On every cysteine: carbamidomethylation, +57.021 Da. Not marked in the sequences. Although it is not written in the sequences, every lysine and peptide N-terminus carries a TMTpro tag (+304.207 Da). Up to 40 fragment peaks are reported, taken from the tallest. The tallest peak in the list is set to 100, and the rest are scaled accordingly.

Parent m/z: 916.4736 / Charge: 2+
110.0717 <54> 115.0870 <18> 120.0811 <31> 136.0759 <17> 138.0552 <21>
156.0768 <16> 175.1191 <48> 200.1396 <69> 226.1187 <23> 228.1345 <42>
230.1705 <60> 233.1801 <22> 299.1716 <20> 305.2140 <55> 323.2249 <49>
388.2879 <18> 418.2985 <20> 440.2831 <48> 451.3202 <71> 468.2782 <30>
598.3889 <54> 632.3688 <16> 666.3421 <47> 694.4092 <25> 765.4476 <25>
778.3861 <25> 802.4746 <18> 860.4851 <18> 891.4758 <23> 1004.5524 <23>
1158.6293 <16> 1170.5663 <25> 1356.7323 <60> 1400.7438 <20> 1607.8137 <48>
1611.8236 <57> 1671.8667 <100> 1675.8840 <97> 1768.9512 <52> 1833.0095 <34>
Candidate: YM[Oxidation]DIEFDFK, confident, 98%
PTMs: oxidation on M2; Calculated mass: 1830.9359 Da; Precursor error: -1.8 ppm; Explained intensity: 26%; Cleavages seen: 4 of 8; Precursor neutral mass: 1830.933 Da
Fragment ions: 451.3202 is y1; 305.2140 is whole tag; 598.3889 is y2; 440.2831 is a1; 666.3421 is b3-CH4SO; 120.0811 is immonium F; 468.2782 is b1; 1170.5663 is b7-CH4SO; 860.4851 is y4; 136.0759 is immonium Y

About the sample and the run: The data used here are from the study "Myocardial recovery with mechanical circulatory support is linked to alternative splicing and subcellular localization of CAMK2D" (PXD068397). The sample analysed here came from Homo sapiens. Proteins were cut into peptides with trypsin. Instrument for these spectra: Q Exactive HF-X. The peak lists were processed by MaxQuant, which moves fragments of known charge to their 1+ m/z.